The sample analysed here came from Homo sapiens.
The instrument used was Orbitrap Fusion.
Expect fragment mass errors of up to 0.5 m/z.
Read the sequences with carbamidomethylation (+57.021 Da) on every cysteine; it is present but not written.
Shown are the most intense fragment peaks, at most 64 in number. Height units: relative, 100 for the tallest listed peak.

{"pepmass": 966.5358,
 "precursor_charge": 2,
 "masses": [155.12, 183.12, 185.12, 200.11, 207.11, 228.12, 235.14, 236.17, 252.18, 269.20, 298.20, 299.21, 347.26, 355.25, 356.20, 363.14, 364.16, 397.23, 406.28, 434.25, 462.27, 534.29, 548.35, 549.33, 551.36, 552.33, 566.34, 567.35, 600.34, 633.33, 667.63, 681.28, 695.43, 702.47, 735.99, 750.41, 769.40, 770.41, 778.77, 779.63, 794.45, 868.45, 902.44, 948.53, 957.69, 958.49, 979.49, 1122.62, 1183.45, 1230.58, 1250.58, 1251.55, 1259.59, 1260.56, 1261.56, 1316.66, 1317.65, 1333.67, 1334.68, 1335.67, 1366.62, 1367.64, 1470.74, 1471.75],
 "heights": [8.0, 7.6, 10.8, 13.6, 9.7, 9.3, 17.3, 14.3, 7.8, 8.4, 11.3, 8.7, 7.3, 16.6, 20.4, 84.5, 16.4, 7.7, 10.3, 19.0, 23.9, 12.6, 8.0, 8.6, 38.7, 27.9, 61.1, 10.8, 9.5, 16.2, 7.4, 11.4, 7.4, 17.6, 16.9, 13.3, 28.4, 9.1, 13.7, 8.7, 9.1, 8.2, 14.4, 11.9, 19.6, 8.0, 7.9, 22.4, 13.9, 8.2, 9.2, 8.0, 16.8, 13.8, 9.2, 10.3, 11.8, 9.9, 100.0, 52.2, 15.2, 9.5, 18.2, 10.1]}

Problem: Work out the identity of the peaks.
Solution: y1 +K[+8.0142] (155.12), y2 +N (269.20), y3 +S (356.20), y5 +PL (566.34), y6 +K[+8.0142] (702.47), y10 (1122.62), y12 +PD (1334.68), y13 +K[+8.0142] (1470.74), y13^2+ (735.99), b2 +YA (235.14), b3 +Q (363.14), b4 +V (462.27), b6 +K[+8.0142]P (695.43), b11 (1230.58), b12 +K[+8.0142] (1366.62), y2-17 (252.18), y5-18 (548.35), y5-17 (549.33), y12-18 (1316.66), y12-17 (1317.65), a2 (207.11), a4 (434.25), p-18^2+ (957.69), b3 isotope (364.16), y5 isotope (567.35), y12 isotope (1335.67), b12 isotope (1367.64), y13 isotope (1471.75)

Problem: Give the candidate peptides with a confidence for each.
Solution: YAQVK[+8.0142]PDGTYVK[+8.0142]PLSNK[+8.0142]
Probability correct: 0.99

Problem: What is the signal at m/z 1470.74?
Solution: For m/z 1470.74, the assignment is y13: the last 13 residues (KPDGTYVKPLSNK), charge 1+.

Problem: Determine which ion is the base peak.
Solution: The ion y12 accounts for m/z 1334.68: the last 12 residues (PDGTYVKPLSNK), charge 1+.

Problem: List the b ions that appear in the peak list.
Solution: b2, b3, b4, b6, b11 and b12.